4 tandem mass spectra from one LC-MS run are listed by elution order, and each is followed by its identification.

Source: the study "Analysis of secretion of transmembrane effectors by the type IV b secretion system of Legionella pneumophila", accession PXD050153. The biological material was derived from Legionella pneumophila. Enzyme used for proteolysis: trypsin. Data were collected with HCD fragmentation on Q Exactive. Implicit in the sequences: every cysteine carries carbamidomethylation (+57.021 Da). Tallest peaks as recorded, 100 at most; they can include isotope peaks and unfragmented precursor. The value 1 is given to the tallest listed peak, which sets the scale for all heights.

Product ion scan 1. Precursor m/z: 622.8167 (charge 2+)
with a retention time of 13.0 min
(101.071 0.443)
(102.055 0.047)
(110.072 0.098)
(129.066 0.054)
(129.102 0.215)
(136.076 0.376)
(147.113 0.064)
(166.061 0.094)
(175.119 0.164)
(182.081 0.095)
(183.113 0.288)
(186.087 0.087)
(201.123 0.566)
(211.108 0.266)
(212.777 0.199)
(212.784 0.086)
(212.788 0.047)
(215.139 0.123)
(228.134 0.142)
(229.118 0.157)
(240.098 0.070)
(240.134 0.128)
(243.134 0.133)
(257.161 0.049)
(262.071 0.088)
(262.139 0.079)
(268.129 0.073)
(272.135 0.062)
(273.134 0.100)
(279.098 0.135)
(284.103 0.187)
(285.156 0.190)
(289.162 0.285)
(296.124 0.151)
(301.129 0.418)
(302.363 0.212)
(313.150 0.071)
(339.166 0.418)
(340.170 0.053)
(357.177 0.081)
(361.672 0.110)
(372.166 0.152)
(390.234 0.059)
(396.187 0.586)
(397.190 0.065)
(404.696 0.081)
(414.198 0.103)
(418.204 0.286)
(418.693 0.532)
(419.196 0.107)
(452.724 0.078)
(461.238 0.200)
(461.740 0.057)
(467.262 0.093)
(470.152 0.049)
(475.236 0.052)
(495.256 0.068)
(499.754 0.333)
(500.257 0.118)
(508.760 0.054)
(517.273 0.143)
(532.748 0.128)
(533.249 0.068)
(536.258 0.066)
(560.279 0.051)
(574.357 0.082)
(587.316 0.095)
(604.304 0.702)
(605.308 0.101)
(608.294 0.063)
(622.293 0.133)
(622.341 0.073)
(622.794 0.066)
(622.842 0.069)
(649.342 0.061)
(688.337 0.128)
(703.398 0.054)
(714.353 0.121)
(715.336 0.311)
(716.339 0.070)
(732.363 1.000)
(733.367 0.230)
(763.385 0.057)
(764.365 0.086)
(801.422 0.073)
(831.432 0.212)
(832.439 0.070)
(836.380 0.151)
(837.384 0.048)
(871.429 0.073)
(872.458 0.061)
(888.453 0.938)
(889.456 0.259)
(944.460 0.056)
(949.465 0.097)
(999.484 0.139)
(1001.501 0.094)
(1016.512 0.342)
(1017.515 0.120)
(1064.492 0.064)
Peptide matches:
* Q[Deamidated]VQGVQSVENR - 99%
Identified fragments: 101.071: imm. Q, 102.055: a1, 175.119: y1, 186.087: int QG, 201.123: a2, 211.108: b2-H2O, 228.134: int VQ, 229.118: b2, 272.135: y2-NH3, 285.156: int VQG, 289.162: y2, 339.166: b3-H2O, 340.170: b3-H2O iso1, 357.177: b3, 396.187: b4-H2O, 397.190: b4-H2O iso1, 414.198: b4, 418.204: y3, 495.256: b5-H2O, 499.754: y9-H2O^2+, 500.257: y9-H2O^2+ iso1, 508.760: y9^2+, 517.273: y4, 604.304: y5, 605.308: y5 iso1, 714.353: y6-H2O, 715.336: y6-NH3, 716.339: y6-NH3 iso1, 732.363: y6, 733.367: y6 iso1, 831.432: y7, 832.439: y7 iso1, 871.429: y8-NH3, 888.453: y8, 889.456: y8 iso1, 999.484: y9-NH3, 1016.512: y9, 1017.515: y9 iso1

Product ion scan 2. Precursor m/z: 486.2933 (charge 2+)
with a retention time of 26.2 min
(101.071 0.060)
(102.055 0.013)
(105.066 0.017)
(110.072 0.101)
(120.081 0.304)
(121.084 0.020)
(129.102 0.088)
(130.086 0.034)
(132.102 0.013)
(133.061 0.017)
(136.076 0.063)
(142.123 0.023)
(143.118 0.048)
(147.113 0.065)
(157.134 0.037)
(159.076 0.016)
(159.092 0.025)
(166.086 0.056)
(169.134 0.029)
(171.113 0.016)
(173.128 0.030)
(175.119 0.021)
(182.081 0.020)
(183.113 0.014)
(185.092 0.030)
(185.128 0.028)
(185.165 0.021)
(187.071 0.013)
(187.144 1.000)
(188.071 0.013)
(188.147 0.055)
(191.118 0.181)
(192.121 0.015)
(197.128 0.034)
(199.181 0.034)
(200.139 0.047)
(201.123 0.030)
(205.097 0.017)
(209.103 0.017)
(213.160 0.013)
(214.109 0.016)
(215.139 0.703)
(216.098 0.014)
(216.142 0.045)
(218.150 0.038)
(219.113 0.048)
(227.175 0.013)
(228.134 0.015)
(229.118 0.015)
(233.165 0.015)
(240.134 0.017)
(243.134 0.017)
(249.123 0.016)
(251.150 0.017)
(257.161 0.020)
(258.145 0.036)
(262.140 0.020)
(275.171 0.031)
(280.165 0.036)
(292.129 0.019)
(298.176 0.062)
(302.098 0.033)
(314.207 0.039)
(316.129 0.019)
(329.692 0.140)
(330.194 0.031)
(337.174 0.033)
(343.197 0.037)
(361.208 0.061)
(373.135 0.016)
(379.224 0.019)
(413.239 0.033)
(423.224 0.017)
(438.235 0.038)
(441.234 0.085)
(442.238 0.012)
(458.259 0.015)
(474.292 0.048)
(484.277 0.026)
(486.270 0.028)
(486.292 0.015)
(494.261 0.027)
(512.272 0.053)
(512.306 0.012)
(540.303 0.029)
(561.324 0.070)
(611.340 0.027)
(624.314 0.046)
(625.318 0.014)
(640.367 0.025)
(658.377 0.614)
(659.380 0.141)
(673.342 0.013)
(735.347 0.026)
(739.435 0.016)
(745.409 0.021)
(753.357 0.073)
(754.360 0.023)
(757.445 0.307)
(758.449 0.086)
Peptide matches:
* TIVPSLE[Methyl]AK - 90%
Identified fragments: 129.102: y1-H2O, 130.086: y1-NH3, 147.113: y1, 185.092: int PS, 185.165: int IV-CO, 187.144: a2, 188.147: a2 iso1, 197.128: b2-H2O, 200.139: y2-H2O, 201.123: y2-NH3, 213.160: int IV, 215.139: b2, 216.142: b2 iso1, 218.150: y2, 280.165: int PSL-H2O, 298.176: int PSL, 314.207: b3, 329.692: y6^2+, 330.194: y6^2+ iso1, 343.197: y3-H2O, 361.208: y3, 379.224: y7^2+, 441.234: int PSLE[Methyl], 442.238: int PSLE[Methyl] iso1, 474.292: y4, 486.292: precursor^2+, 512.272: int PSLE[Methyl]A, 561.324: y5, 640.367: y6-H2O, 658.377: y6, 659.380: y6 iso1, 739.435: y7-H2O, 757.445: y7, 758.449: y7 iso1

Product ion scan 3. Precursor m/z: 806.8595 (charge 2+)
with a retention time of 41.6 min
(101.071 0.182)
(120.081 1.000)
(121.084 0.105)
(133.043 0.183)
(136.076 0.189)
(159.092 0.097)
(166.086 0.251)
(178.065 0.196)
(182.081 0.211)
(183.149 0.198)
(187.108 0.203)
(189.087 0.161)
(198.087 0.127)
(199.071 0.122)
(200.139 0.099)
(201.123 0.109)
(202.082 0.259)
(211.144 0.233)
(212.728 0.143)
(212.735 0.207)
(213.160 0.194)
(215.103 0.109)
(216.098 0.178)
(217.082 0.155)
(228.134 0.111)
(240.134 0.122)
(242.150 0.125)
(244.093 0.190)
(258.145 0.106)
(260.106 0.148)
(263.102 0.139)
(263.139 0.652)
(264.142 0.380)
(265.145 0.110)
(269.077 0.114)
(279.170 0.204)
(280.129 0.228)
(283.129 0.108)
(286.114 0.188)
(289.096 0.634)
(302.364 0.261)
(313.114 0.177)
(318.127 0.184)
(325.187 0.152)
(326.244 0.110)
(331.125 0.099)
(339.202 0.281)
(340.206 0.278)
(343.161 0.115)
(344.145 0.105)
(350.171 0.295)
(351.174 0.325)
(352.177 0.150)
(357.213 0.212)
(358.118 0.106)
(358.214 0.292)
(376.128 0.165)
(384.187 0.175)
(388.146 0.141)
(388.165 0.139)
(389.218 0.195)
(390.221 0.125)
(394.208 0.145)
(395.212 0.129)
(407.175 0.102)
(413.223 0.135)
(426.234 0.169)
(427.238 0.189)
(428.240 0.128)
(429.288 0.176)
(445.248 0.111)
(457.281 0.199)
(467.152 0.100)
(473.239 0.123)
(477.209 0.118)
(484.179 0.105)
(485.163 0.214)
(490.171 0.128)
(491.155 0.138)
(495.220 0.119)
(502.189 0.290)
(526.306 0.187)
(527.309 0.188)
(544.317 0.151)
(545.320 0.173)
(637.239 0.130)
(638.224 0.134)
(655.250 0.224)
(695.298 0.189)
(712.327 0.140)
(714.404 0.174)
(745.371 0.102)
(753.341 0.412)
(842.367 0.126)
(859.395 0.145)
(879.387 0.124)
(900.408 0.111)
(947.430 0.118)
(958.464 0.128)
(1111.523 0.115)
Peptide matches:
* DTNGNPLFVCQSNF - 99%
Identified fragments: 101.071: imm. Q, 120.081: imm. F, 121.084: imm. F iso1, 133.043: imm. C(cam), 166.086: y1, 189.087: a2, 199.071: b2-H2O, 217.082: b2, 263.102: y2-NH3, 280.129: y2, 286.114: int NGN, 313.114: b3-H2O, 325.187: int NPL, 331.125: b3, 358.118: int CQS-H2O, 358.214: int PLF, 376.128: int CQS, 388.146: b4, 388.165: int VCQ, 407.175: int FVC, 457.281: int PLFV, 477.209: y4-H2O, 484.179: b5-H2O, 485.163: b5-NH3, 490.171: int CQSN, 495.220: y4, 502.189: b5, 637.239: y5-H2O, 638.224: y5-NH3, 655.250: y5, 695.298: b7-NH3, 712.327: b7, 745.371: int PLFVCQ, 842.367: b8-NH3, 859.395: b8, 958.464: b9, 1111.523: y9

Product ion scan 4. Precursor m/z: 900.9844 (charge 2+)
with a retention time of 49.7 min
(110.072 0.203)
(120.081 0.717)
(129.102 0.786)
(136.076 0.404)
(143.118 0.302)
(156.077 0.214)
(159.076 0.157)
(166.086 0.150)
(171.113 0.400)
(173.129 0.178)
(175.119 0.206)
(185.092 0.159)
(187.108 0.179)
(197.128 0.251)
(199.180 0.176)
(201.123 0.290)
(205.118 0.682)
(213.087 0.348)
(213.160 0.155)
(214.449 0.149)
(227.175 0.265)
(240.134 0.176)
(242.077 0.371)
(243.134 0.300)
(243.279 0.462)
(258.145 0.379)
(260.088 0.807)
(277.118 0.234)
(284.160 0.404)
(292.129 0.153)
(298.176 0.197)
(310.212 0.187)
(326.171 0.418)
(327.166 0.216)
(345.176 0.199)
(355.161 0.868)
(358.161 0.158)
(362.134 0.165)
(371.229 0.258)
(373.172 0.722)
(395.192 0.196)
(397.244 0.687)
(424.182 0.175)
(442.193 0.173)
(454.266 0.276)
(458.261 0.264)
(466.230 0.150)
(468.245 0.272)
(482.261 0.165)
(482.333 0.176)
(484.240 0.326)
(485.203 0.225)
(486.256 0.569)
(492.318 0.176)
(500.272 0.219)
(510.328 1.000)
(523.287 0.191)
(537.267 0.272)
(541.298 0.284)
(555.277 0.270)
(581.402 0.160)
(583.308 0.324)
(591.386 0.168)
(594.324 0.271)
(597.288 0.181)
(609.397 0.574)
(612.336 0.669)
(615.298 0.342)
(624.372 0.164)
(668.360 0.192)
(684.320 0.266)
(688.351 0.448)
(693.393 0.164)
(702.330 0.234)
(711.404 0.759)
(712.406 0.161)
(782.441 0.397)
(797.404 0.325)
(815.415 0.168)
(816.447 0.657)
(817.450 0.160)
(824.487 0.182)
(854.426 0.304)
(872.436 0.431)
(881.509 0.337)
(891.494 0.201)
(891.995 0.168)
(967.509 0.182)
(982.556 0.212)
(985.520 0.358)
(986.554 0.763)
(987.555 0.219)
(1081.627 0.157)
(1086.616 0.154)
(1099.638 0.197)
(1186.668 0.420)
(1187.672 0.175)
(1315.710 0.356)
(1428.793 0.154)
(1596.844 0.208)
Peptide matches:
* DGSLLESLGIKPDLSAVS - 99%
Identified fragments: 187.108: y2-H2O, 205.118: y2, 242.077: b3-H2O, 258.145: y3-H2O, 260.088: b3, 326.171: int PDL, 345.176: y4-H2O, 355.161: b4-H2O, 371.229: int GSLL, 373.172: b4, 454.266: int IKPD, 458.261: y5-H2O, 468.245: b5-H2O, 484.240: int PDLSA, 486.256: b5, 583.308: int PDLSAV, 597.288: b6-H2O, 615.298: b6, 684.320: b7-H2O, 688.351: y7, 702.330: b7, 797.404: b8-H2O, 815.415: b8, 816.447: y8, 817.450: y8 iso1, 854.426: b9-H2O, 872.436: b9, 967.509: b10-H2O, 985.520: b10, 986.554: y10, 987.555: y10 iso1, 1081.627: y11-H2O, 1099.638: y11, 1186.668: y12, 1187.672: y12 iso1, 1315.710: y13, 1428.793: y14, 1596.844: b16